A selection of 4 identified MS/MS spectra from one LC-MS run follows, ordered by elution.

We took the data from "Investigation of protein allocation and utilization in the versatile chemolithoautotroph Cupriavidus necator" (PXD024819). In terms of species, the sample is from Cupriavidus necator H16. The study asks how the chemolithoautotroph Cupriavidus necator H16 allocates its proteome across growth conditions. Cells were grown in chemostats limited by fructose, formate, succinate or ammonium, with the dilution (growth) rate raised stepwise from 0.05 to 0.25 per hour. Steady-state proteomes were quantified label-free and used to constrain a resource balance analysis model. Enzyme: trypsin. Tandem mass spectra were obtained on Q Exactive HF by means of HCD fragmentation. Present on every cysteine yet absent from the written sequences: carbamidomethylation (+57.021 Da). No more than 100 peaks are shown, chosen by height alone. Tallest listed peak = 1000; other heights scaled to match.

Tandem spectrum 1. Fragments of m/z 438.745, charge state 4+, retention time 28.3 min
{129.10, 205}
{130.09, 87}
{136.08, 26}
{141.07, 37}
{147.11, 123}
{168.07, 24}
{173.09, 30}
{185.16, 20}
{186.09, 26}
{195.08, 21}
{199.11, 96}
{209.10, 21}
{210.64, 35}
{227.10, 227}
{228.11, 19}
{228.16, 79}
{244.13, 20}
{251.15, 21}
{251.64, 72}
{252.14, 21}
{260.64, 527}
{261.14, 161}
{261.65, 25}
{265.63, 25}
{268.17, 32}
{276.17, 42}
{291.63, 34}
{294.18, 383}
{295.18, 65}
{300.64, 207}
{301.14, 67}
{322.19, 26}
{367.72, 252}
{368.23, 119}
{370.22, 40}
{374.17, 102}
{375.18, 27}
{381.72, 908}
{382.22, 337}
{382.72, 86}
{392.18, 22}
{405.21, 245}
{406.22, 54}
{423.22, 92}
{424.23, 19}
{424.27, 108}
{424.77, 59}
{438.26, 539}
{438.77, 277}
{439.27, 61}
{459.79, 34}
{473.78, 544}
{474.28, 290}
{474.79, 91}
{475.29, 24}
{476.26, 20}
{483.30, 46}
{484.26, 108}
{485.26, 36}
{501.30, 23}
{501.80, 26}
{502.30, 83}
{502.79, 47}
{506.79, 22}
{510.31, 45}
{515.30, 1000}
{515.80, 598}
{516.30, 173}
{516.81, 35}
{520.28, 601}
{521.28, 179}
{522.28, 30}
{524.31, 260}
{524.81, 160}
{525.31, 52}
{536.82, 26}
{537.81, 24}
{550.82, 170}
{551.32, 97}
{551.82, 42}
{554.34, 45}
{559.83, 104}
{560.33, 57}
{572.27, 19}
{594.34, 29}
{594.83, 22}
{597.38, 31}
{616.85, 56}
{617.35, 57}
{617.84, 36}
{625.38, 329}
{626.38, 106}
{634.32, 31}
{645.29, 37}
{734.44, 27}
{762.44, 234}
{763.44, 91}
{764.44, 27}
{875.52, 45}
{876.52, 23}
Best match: VRNIAAHLATANPEFK (confidence 99%)
Ions assigned: 129.10 (y1-H2O), 130.09 (y1-NH3), 147.11 (y1), 173.09 (internal-AT), 186.09 (internal-AN), 199.11 (internal-PE-CO), 209.10 (internal-AH), 227.10 (internal-PE), 228.11 (internal-PE isotope), 244.13 (internal-ATA), 251.15 (internal-HL), 251.64 (y4-H2O++), 252.14 (y4-H2O++ isotope), 260.64 (y4++), 261.14 (y4++ isotope), 261.65 (y4++ 2nd isotope), 276.17 (y2-H2O), 294.18 (y2), 295.18 (y2 isotope), 322.19 (internal-AHL), 370.22 (b3), 374.17 (internal-PEF), 375.18 (internal-PEF isotope), 381.72 (b7++), 382.22 (b7++ isotope), 382.72 (b7++ 2nd isotope), 405.21 (y3-H2O), 406.22 (y3-H2O isotope), 423.22 (y3), 424.23 (y3 isotope), 473.78 (b9++), 474.28 (b9++ isotope), 474.79 (b9++ 2nd isotope), 475.29 (b9++ 3rd isotope), 483.30 (b4), 515.30 (b10-H2O++), 515.80 (b10-H2O++ isotope), 516.30 (b10-H2O++ 2nd isotope), 516.81 (b10-H2O++ 3rd isotope), 520.28 (y4), 521.28 (y4 isotope), 522.28 (y4 2nd isotope), 524.31 (b10++), 524.81 (b10++ isotope), 525.31 (b10++ 2nd isotope), 550.82 (b11-H2O++), 551.32 (b11-H2O++ isotope), 551.82 (b11-H2O++ 2nd isotope), 554.34 (b5), 559.83 (b11++), 560.33 (b11++ isotope), 597.38 (a6), 616.85 (b12++), 617.35 (b12++ isotope), 617.84 (b12++ 2nd isotope), 625.38 (b6), 626.38 (b6 isotope), 634.32 (y5), 734.44 (a7), 762.44 (b7), 763.44 (b7 isotope), 764.44 (b7 2nd isotope), 875.52 (b8), 876.52 (b8 isotope)

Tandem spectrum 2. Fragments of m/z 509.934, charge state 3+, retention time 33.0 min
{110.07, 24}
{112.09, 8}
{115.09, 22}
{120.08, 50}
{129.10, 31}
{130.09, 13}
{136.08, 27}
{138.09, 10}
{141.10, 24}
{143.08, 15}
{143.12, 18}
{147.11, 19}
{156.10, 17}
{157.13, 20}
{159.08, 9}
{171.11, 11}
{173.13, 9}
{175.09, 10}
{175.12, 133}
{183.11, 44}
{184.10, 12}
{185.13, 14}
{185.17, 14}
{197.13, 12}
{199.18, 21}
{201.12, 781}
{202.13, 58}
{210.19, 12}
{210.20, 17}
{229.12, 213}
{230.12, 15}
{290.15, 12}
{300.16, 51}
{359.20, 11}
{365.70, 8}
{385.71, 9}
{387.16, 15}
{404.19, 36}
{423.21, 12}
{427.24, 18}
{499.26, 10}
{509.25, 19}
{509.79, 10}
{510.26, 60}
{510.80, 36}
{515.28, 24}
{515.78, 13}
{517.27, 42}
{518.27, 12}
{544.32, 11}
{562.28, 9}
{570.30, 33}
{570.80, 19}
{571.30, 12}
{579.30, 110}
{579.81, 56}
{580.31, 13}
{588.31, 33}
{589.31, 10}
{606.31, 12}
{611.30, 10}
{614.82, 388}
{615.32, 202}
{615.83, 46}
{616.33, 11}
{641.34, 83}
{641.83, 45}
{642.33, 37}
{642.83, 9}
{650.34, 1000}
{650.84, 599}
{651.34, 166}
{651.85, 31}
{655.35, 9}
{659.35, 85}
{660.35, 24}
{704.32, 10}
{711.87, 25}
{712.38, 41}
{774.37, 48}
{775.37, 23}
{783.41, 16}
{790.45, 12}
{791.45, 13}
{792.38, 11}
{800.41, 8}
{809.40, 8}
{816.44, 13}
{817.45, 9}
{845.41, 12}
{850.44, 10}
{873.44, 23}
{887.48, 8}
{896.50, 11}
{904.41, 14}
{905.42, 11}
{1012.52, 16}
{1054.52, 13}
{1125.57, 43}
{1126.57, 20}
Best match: DLAAQRVDAALNDR (confidence 99%)
Ions assigned: 112.09 (imm. R-NH3), 115.09 (internal-AA-CO), 143.08 (internal-AA), 157.13 (internal-LA-CO), 175.12 (y1), 185.13 (internal-LA), 201.12 (a2), 202.13 (a2 isotope), 229.12 (b2), 230.12 (b2 isotope), 290.15 (y2), 300.16 (b3), 387.16 (y3-NH3), 404.19 (y3), 427.24 (internal-AAQR), 499.26 (y4-H2O), 515.28 (y9++), 515.78 (y9++ isotope), 517.27 (y4), 518.27 (y4 isotope), 570.30 (y5-H2O), 570.80 (y10-NH3++), 571.30 (y10-NH3++ isotope), 579.30 (y10++), 579.81 (y10++ isotope), 580.31 (y10++ 2nd isotope), 588.31 (y5), 589.31 (y5 isotope), 606.31 (y11-NH3++), 614.82 (y11++), 615.32 (y11++ isotope), 615.83 (y11++ 2nd isotope), 616.33 (y11++ 3rd isotope), 641.34 (y6-H2O), 650.34 (y12++), 650.84 (y12++ isotope), 651.34 (y12++ 2nd isotope), 651.85 (y12++ 3rd isotope), 655.35 (b6), 659.35 (y6), 660.35 (y6 isotope), 774.37 (y7), 775.37 (y7 isotope), 873.44 (y8), 1012.52 (y9-NH3)

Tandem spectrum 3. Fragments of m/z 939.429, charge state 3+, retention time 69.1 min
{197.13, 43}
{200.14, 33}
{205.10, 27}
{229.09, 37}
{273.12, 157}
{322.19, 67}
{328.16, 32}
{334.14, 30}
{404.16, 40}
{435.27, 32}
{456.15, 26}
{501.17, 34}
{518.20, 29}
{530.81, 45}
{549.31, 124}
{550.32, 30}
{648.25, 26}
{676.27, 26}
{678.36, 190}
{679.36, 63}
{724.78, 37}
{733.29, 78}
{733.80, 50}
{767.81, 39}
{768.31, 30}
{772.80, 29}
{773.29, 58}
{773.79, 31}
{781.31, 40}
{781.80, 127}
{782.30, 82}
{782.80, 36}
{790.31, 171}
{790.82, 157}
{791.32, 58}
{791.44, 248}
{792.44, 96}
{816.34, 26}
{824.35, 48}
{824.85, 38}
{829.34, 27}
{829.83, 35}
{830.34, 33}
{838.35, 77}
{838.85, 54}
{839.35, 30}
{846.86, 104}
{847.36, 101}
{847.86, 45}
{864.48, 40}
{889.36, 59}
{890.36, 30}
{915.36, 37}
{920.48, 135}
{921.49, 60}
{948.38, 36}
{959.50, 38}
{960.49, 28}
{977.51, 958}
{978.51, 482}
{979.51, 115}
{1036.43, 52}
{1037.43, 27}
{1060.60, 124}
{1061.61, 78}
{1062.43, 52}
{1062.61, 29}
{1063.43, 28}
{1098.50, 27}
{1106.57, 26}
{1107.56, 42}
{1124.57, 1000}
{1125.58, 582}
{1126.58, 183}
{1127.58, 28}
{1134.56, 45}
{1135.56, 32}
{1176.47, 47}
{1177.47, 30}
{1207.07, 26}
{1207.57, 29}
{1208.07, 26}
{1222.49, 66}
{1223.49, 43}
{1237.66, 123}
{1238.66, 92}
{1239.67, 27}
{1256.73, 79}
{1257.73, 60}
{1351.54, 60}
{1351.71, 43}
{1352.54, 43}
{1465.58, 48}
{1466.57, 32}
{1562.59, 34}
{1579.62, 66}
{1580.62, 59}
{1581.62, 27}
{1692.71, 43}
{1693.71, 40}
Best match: TGNMNFSHFGEENNLFGELENLFR (confidence 99%)
Ions assigned: 205.10 (internal-FG), 229.09 (internal-NN), 273.12 (b3), 322.19 (y2), 334.14 (internal-FGE), 404.16 (b4), 435.27 (y3), 501.17 (b5-NH3), 518.20 (b5), 549.31 (y4), 550.32 (y4 isotope), 648.25 (b6-NH3), 676.27 (b12++), 678.36 (y5), 679.36 (y5 isotope), 724.78 (b13-NH3++), 733.29 (b13++), 733.80 (b13++ isotope), 781.31 (b14-H2O++), 781.80 (b14-NH3++), 782.30 (b14-NH3++ isotope), 782.80 (b14-NH3++ 2nd isotope), 790.31 (b14++), 790.82 (b14++ isotope), 791.32 (b14++ 2nd isotope), 791.44 (y6), 792.44 (y6 isotope), 838.35 (b15-NH3++), 838.85 (b15-NH3++ isotope), 839.35 (b15-NH3++ 2nd isotope), 846.86 (b15++), 847.36 (b15++ isotope), 847.86 (b15++ 2nd isotope), 889.36 (b8), 890.36 (b8 isotope), 920.48 (y7), 921.49 (y7 isotope), 959.50 (y8-H2O), 977.51 (y8), 978.51 (y8 isotope), 979.51 (y8 2nd isotope), 1036.43 (b9), 1037.43 (b9 isotope), 1106.57 (y9-H2O), 1107.56 (y9-NH3), 1124.57 (y9), 1125.58 (y9 isotope), 1126.58 (y9 2nd isotope), 1127.58 (y9 3rd isotope), 1207.07 (y20++), 1207.57 (y20++ isotope), 1208.07 (y20++ 2nd isotope), 1222.49 (b11), 1223.49 (b11 isotope), 1237.66 (y10), 1238.66 (y10 isotope), 1239.67 (y10 2nd isotope), 1351.54 (b12), 1351.71 (y11), 1352.54 (b12 isotope), 1465.58 (b13), 1562.59 (b14-NH3), 1579.62 (b14), 1580.62 (b14 isotope), 1581.62 (b14 2nd isotope), 1692.71 (b15), 1693.71 (b15 isotope)

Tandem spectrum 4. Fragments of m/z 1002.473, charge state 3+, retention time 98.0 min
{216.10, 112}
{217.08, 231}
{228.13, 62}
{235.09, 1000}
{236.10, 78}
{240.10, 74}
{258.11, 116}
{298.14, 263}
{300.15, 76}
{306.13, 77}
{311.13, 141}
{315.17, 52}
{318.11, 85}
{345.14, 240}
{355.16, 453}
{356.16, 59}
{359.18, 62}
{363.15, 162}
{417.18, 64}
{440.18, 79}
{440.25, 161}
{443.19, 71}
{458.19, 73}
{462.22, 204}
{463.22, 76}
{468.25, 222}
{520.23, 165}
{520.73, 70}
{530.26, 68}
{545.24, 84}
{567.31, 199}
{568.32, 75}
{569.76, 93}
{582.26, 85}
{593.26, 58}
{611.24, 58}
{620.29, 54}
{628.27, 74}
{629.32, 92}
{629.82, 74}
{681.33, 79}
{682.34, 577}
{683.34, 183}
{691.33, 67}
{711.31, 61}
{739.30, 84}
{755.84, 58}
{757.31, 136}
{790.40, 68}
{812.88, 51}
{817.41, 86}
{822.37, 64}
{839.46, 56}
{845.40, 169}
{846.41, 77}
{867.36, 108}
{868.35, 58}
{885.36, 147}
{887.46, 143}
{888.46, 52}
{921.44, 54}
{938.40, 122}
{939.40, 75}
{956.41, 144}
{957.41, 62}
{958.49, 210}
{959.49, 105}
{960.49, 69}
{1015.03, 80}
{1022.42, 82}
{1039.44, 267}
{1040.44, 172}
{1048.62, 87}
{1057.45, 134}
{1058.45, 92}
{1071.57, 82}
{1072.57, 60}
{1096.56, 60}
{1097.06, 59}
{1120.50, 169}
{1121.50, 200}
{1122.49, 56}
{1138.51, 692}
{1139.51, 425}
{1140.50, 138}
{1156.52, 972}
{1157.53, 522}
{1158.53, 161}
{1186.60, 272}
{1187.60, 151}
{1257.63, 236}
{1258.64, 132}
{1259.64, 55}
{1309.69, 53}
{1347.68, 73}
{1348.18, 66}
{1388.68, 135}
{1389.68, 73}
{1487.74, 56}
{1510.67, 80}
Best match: EQAEGGGQQATVPAEGLVDYLIDAMVGASE (confidence 99%)
Ions assigned: 216.10 (internal-GAS), 217.08 (y2-H2O), 228.13 (internal-VGA), 235.09 (y2), 236.10 (y2 isotope), 240.10 (b2-H2O), 258.11 (b2), 298.14 (internal-PAE), 300.15 (internal-EGL), 306.13 (y3), 311.13 (b3-H2O), 315.17 (internal-VGAS), 318.11 (internal-DAM), 345.14 (y4-H2O), 355.16 (internal-PAEG), 356.16 (internal-PAEG isotope), 359.18 (internal-AMVG), 363.15 (y4), 417.18 (internal-DAMV), 440.18 (b4-H2O), 458.19 (b4), 462.22 (y5), 463.22 (y5 isotope), 468.25 (internal-PAEGL), 567.31 (internal-PAEGLV), 568.32 (internal-PAEGLV isotope), 593.26 (y6), 611.24 (b7-H2O), 739.30 (b8-H2O), 757.31 (b8), 867.36 (b9-H2O), 868.35 (b9-H2O isotope), 885.36 (b9), 938.40 (b10-H2O), 939.40 (b10-H2O isotope), 956.41 (b10), 957.41 (b10 isotope), 1039.44 (b11-H2O), 1040.44 (b11-H2O isotope), 1057.45 (b11), 1058.45 (b11 isotope), 1138.51 (b12-H2O), 1139.51 (b12-H2O isotope), 1156.52 (b12), 1157.53 (b12 isotope), 1158.53 (b12 2nd isotope), 1510.67 (b16)